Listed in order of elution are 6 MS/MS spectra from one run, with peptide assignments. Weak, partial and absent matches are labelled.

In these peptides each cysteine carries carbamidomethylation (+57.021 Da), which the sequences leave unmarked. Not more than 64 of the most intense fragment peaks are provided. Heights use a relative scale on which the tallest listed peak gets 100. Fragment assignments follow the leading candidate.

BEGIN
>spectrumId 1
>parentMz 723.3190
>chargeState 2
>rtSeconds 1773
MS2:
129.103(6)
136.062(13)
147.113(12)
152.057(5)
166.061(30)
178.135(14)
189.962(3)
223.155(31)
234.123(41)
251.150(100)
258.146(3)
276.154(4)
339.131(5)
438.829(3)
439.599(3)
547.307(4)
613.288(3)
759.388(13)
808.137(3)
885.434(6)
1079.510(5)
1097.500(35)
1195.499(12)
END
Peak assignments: y_1 +K = 147.113, y_2 +E = 276.154, y_5 +TAV = 547.307, y_7 +PD = 759.388, b_2 +LH = 251.150, y_1-H2O = 129.103, y_2-H2O = 258.146, y_9-H3PO4 = 885.434, y_11-H3PO4 = 1097.500, a_2 = 223.155
Possible identities:
1. LHPDGS[+79.9663]PDTAVEK - 99%
Theoretical neutral mass: 1444.6235 Da | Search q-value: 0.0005 | Protein match: Treslin (Ticrr, Q8BQ33) | Residues: 594-606 | Protein's organism: Mus musculus

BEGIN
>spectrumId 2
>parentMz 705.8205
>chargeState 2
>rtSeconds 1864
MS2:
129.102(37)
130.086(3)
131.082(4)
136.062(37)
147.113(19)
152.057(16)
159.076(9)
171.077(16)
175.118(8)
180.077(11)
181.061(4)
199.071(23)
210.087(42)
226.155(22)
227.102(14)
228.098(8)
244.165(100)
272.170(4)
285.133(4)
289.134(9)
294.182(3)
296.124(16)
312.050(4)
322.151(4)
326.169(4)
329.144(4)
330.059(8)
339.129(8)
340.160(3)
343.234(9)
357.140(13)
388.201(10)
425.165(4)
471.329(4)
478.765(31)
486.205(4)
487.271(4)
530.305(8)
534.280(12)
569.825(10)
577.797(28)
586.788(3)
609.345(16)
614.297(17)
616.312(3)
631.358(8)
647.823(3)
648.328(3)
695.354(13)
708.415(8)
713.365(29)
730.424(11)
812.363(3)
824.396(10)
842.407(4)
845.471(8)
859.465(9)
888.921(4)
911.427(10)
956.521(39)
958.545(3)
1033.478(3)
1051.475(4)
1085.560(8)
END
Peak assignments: y_1 +K = 147.113, y_2 +P = 244.165, y_3 +V = 343.234, y_4 +K = 471.329, y_5 +C = 631.358, y_6 +V = 730.424, y_7 +E = 859.465, y_8 +P = 956.521, y_8(2+) = 478.765, y_9 +E = 1085.560, b_2 +AS = 159.076, y_1-H2O = 129.102, y_1-NH3 = 130.086, y_2-H2O = 226.155, y_9-H2O(2+) = 534.280, y_10-H3PO4(2+) = 577.797, b_3-H3PO4 = 228.098, b_4-H3PO4 = 357.140, a_2 = 131.082, internal PEV = 326.169, internal VCK = 388.201, internal PEVC = 486.205, internal VCKV = 487.271, internal PEVCK = 614.297, internal PEVCKV = 713.365
Possible identities:
1. ASS[+79.9663]EPEVCKVPK - 99%
Theoretical neutral mass: 1409.6262 Da | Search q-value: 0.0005 | Protein match: PML-RARA-regulated adapter molecule 1 (Pram1, Q6BCL1) | Residues: 330-341 | Protein's organism: Mus musculus

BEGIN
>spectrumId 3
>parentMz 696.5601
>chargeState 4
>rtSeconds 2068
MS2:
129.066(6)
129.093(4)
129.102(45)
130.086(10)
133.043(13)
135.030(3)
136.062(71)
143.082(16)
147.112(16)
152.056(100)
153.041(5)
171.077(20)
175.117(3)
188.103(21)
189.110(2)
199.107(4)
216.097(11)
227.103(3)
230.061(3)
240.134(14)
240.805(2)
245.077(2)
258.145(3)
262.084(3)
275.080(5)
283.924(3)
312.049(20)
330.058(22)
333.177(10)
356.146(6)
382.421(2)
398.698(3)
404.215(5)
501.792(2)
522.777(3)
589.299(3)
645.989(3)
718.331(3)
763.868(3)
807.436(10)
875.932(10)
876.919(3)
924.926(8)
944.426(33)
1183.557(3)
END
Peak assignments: y_1 +K = 147.112, y_3 +GE = 333.177, y_4 +A = 404.215, y_6 +AN = 589.299, y_7 +E = 718.331, y_9 +PE = 944.426, y_16(2+) = 924.926, b_2 +NT = 216.097, y_1-H2O = 129.102, y_1-NH3 = 130.086, y_2-H2O = 258.145, y_11-H3PO4 = 1183.557, y_16-H3PO4(2+) = 875.932, a_2 = 188.103, internal PEE = 356.146, Imm-C(cam) = 133.043
Possible identities:
1. NTCNSTEKPEELVRT[+79.9663]PEEANAGEK - 90%
Theoretical neutral mass: 2782.2117 Da | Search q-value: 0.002 | Protein match: CapZ-interacting protein (Rcsd1, Q3UZA1) | Residues: 242-265 | Protein's organism: Mus musculus

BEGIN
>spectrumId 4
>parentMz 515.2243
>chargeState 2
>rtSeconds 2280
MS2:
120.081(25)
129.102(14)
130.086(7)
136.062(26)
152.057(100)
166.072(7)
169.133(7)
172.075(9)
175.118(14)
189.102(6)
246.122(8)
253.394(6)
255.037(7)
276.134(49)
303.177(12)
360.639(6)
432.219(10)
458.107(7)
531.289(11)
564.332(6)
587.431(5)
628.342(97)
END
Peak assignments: y_1 +R = 175.118, y_2 +Q = 303.177, y_3 +E = 432.219, y_4 +V = 531.289, y_5 +P = 628.342, b_2 +SS[+79.9663] = 255.037, Imm-F = 120.081
Possible identities:
1. SS[+79.9663]FPVEQR - 55%
2. S[+79.9663]SFPVEQR - 40%
Protein match: Serine/threonine-protein kinase SIK2 (Sik2, Q8CFH6) | Residues: 342-349 | Protein's organism: Mus musculus

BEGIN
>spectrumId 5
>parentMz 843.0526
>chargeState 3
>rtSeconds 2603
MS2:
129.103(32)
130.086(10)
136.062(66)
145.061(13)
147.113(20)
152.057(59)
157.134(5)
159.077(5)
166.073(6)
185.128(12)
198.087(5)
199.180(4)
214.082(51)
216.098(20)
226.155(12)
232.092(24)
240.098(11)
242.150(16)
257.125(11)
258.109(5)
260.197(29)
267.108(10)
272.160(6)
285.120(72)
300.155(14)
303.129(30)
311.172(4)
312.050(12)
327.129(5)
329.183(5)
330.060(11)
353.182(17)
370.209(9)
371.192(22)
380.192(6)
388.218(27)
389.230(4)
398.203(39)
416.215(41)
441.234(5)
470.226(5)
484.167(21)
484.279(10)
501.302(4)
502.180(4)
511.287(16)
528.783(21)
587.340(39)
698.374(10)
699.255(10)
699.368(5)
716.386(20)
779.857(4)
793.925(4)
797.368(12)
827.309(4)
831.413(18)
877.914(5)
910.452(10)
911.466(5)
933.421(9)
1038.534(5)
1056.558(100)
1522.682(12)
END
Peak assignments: y_1 +K = 147.113, y_2 +L = 260.197, y_5 +PTE = 587.340, y_6 +E = 716.386, y_7 +D = 831.413, y_9 +PK = 1056.558, y_9(2+) = 528.783, b_2 +SG = 145.061, b_3 +S = 232.092, b_4 +A = 303.129, b_5 +L = 416.215, y_1-H2O = 129.103, y_1-NH3 = 130.086, y_6-H2O = 698.374, y_9-H2O = 1038.534, b_3-H2O = 214.082, b_4-H2O = 285.120, b_5-H2O = 398.203, b_6-H2O = 511.287, a_5 = 388.218, internal AL-CO = 157.134, internal SA = 159.077, internal AL = 185.128, internal QS-H2O = 198.087, internal QS = 216.098, internal PK = 226.155, internal LQ = 242.150, internal SAL = 272.160, internal LQS-H2O = 311.172, internal LQS = 329.183, internal PTEL = 441.234, internal EDPK = 470.226
Possible identities:
1. SGSALLQSQSS[+79.9663]TEDPKDEPTELK - 30%
2. SGSALLQSQS[+79.9663]STEDPKDEPTELK - 25%
3. SGSALLQS[+79.9663]QSSTEDPKDEPTELK - 15%
4. SGSALLQSQSST[+79.9663]EDPKDEPTELK - 15%
Protein match: E3 ubiquitin-protein ligase BRE1A (Rnf20, Q5DTM8) | Residues: 515-537 | Protein's organism: Mus musculus

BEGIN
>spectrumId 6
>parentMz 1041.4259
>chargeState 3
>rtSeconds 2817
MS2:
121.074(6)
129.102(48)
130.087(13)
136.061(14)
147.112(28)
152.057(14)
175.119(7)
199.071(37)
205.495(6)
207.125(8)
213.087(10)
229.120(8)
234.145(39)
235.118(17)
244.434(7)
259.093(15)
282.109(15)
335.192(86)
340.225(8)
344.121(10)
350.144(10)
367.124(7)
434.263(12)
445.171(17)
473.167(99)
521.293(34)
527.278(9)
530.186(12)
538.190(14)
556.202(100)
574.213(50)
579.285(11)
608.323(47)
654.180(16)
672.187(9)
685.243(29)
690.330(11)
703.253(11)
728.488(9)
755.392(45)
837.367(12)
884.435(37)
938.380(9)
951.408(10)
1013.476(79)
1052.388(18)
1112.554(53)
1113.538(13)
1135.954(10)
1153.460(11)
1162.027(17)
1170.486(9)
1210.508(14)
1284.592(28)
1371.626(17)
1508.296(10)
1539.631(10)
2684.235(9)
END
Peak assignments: y_1 +K = 147.112, y_2 +S = 234.145, y_3 +T = 335.192, y_4 +V = 434.263, y_5 +S = 521.293, y_6 +S = 608.323, y_7 +F = 755.392, y_8 +E = 884.435, y_9 +E = 1013.476, y_10 +V = 1112.554, y_12 +GD = 1284.592, y_13 +S = 1371.626, b_5 = 672.187, y_1-H2O = 129.102, y_1-NH3 = 130.087, b_3-H3PO4 = 344.121, b_4-H3PO4 = 473.167, b_5-H3PO4 = 574.213, b_5-H2O = 654.180, b_6-H3PO4 = 703.253, b_9-H3PO4 = 1052.388, b_13-H3PO4 = 1539.631, internal PH-CO = 207.125, internal VE = 229.120, internal PH = 235.118, internal EE = 259.093, internal PHD = 350.144, internal PHDTK = 579.285
Possible identities:
1. [-17.0265]-QYS[+79.9663]ETEPHDTKEENSGDVEEFSSVTSK - 95%
Theoretical neutral mass: 3121.2561 Da | Protein match: Biorientation of chromosomes in cell division protein 1-like 1 (Bod1l, E9Q6J5) | Residues: 2737-2763 | Protein's organism: Mus musculus

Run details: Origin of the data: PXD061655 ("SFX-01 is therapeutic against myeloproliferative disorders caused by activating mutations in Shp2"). The sample material stems from Mus musculus. The sample: material: CD11b+ myeloid bone marrow cells; genotype: Ptpn11 D61G heterozygous; time: 2 h; medium: serum-free medium; extract: TiO2-enriched phosphopeptides. Enzyme: trypsin. Source instrument: Q Exactive.